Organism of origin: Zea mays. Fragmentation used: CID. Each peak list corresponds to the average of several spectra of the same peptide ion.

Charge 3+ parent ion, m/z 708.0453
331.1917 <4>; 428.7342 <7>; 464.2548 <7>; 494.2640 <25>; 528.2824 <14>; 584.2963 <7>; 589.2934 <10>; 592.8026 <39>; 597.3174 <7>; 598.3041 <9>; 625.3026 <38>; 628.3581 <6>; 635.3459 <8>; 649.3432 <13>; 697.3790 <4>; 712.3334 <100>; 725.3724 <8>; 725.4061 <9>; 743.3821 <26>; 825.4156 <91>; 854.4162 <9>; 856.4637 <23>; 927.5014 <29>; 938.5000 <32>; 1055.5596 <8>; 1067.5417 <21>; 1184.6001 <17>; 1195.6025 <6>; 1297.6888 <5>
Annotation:
  494.2640 y4
  625.3026 y5
  712.3334 y6
  825.4156 y7
  938.5000 y8
  1067.5417 y9
  1195.6025 y10
  598.3041 y10^2
  331.1917 b3
  628.3581 b6
  743.3821 b7
  856.4637 b8
  428.7342 b8^2
  927.5014 b9
  464.2548 b9^2
  1055.5596 b10
  528.2824 b10^2
  1184.6001 b11
  592.8026 b11^2
  1297.6888 b12
  649.3432 b12^2
  589.2934 y10-H2O^2
  725.3724 b7-H2O
  697.3790 b13-NH3^2
  597.3174 internal PSLDLA
Peptide: TTKPSLDLAQEILSMFTAR [0.99]
Modified residues: none | Theoretical neutral mass: 2121.1140 Da | Matched intensity: 94%